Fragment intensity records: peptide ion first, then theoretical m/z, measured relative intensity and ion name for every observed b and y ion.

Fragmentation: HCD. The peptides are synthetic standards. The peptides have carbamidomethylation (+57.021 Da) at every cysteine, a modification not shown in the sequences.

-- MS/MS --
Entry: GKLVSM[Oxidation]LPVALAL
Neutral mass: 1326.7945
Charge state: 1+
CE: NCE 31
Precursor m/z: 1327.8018
       m/z  abundance Annotation
--------------------------------
   186.124         80         b2
   203.139         20         y2
   299.208         70         b3
   387.260         30         y4
   398.276        150         b4
   485.308         80         b5
   583.381        410         y6
   632.344        280         b6
   696.465        110         y7
   745.428       1000         b7
   842.480         80         b8
   941.549        250         b9
  1012.586        340        b10
  1125.670        370        b11
  1196.707        230        b12

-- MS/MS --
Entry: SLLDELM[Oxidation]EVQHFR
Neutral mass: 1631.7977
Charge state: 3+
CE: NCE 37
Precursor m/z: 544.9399
       m/z  abundance Annotation
--------------------------------
   175.119        380         y1
   201.123       1000         b2
   322.187        500         y2
   408.212         40     y6(2+)
   459.246        680         y3
   481.729        250     y7(2+)
   538.271        250     y8(2+)
   587.305        910         y4
   602.793         50     y9(2+)
   660.306        220    y10(2+)
   686.373        750         y5
   716.848        130    y11(2+)
   815.416        970         y6
   962.451        430         y7
  1075.535        140         y8

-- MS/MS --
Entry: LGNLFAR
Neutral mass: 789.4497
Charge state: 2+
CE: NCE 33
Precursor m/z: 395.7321
       m/z  abundance Annotation
--------------------------------
   171.113        180         b2
   175.119        380         y1
   246.156        150         y2
   285.156        210         b3
   393.224        480         y3
   506.309        270         y4
   620.352        440         y5
   677.373       1000         y6

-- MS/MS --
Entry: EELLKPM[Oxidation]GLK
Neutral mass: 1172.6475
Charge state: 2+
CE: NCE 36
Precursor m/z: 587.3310
       m/z  abundance Annotation
--------------------------------
   147.113        320         y1
   259.092        980         b2
   260.197         30         y2
   317.218        140         y3
   345.204         40     y6(2+)
   372.177        300         b3
   458.288         90     y8(2+)
   464.254         50         y4
   522.810         40     y9(2+)
   561.307       1000         y5
   689.401        460         y6
   802.486        250         y7
   915.570        190         y8

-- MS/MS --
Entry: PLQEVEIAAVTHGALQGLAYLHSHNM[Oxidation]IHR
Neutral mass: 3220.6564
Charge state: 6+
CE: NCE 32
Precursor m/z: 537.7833
       m/z  abundance Annotation
--------------------------------
   175.119        270         y1
   211.144        190         b2
   312.178        100         y2
   339.203        570         b3
   343.674         30     y5(2+)
   387.530         30     y9(3+)
   412.203         50     y6(2+)
   441.884         80    y10(3+)
   455.719         80     y7(2+)
   465.563        140    y11(3+)
   468.245       1000         b4
   524.249        370     y8(2+)
   567.314        370         b5
   572.297         90         y4
   580.791        280     y9(2+)
   662.322        410    y10(2+)
   686.340        120         y5
   691.018        160    y18(3+)
   696.356        710         b6
   697.841        840    y11(2+)
   724.701        100    y19(3+)
   754.383        140    y12(2+)
   757.724         60    y20(3+)
   765.420         40    b15(2+)
   781.403        140    y21(3+)
   782.894        660    y13(2+)
   800.429         30    b23(3+)
   805.082        110    y22(3+)
   809.440         90         b7
   823.399        140         y6
   846.923         80    y14(2+)
   903.465         50    y15(2+)
   910.431        240         y7
   938.984         30    y16(2+)
   967.494        150    y17(2+)
  1004.514         40    y27(3+)
  1036.024         40    y18(2+)
  1047.490        150         y8
  1086.548         40    y19(2+)

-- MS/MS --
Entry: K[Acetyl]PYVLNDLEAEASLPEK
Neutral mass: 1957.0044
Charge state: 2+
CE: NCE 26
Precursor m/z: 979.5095
       m/z  abundance Annotation
--------------------------------
   147.113         60         y1
   268.166        140         b2
   373.208       1000         y3
   431.229        440         b3
   486.292        110         y4
   530.297        410         b4
   557.793         60     b9(2+)
   573.324        100         y5
   593.311         60    b10(2+)
   643.381        170         b5
   644.361        130         y6
   657.832         30    b11(2+)
   757.424         80         b6
   773.404         90         y7
   844.441        110         y8
   845.930         30    y15(2+)
   872.451         80         b7
   894.457        280    y16(2+)
   973.484        150         y9
   985.535         30         b8
  1086.568        160        y10
  1114.578        120         b9
  1185.615         70        b10
  1201.595        130        y11
  1314.658         90        b11
  1315.638        420        y12
  1385.695         60        b12
  1428.722        500        y13
  1472.727         30        b13
  1527.790        200        y14
  1585.811         90        b14
  1690.853        120        y15
  1787.906         30        y16

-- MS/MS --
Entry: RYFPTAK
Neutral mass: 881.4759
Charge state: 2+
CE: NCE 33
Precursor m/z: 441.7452
       m/z  abundance Annotation
--------------------------------
   147.113        630         y1
   218.150        350         y2
   282.650         20     b4(2+)
   319.198         50         y3
   320.172        150         b2
   333.174         20     b5(2+)
   416.250        130         y4
   467.240       1000         b3
   563.319         40         y5
   564.293         30         b4
   665.341        500         b5
   726.382         20         y6
   736.378        310         b6

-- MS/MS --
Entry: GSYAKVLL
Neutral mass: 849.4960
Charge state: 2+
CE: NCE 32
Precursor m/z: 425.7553
       m/z  abundance Annotation
--------------------------------
   132.102       1000         y1
   145.061        440         b2
   245.186        280         y2
   308.124        230         b3
   344.254         90         y3
   353.729        110     y6(2+)
   379.161        350         b4
   472.349        480         y4
   507.256        110         b5
   543.386        920         y5
   606.325        660         b6
   706.450        150         y6
   719.409        240         b7